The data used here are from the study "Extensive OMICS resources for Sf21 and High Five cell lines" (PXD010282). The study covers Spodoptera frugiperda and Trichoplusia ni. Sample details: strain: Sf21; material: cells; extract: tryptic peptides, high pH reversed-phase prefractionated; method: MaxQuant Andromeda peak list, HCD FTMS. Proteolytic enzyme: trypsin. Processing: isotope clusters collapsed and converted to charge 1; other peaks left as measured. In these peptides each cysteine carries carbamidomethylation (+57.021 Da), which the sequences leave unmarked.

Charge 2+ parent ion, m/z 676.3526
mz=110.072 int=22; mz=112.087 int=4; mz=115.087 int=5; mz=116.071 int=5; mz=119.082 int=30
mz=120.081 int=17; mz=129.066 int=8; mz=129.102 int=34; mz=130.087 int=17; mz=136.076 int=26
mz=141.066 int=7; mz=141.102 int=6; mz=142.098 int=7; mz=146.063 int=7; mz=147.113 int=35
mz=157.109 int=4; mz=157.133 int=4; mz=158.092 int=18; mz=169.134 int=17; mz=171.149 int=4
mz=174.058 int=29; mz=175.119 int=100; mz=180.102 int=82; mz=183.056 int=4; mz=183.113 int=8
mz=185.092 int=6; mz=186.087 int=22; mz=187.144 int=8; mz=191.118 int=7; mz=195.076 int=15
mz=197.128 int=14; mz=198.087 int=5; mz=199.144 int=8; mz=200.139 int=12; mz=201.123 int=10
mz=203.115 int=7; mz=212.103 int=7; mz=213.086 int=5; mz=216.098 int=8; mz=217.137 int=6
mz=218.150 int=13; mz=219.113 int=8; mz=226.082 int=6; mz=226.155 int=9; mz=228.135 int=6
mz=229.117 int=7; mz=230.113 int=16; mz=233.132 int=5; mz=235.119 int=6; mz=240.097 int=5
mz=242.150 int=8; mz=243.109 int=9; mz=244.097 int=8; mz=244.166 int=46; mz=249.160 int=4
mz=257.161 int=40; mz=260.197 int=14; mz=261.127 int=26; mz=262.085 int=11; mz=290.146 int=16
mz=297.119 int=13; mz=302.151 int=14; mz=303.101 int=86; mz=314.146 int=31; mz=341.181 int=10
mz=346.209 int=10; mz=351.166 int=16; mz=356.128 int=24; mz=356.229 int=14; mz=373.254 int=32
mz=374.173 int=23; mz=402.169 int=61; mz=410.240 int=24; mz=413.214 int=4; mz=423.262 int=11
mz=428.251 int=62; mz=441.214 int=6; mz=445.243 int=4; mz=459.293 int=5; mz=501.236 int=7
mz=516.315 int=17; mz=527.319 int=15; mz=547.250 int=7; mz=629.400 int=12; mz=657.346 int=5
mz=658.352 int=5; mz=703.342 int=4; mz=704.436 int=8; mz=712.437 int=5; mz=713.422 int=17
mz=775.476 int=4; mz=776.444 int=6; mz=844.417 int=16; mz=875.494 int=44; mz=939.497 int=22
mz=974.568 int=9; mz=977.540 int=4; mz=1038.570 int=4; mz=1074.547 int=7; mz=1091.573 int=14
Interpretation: ANQVYM(+15.99)LGLQAK
Posterior probability: 99%
Close rivals: -
Modifications: oxidation on M6; Theoretical neutral mass: 1350.6966 Da; Precursor error: -4.4 ppm; Measured neutral mass: 1350.691 Da; Residues whose order the peaks leave open: A1-N2, Y5-M6
What each peak is: y1-H2O 129.102; y1-NH3 130.087; imm(Y) 136.076; y1 147.113; a2 158.092; b2 186.087; y2-H2O 200.139; y2-NH3 201.123; y2 218.150; b3-NH3 297.119; b3 314.146; y3 346.209; b4 413.214; y4 459.293; y5 516.315; y6 629.400; y7-CH4SO 712.437; y8-CH4SO 875.494; y8 939.497; y9-CH4SO 974.568; y9 1038.570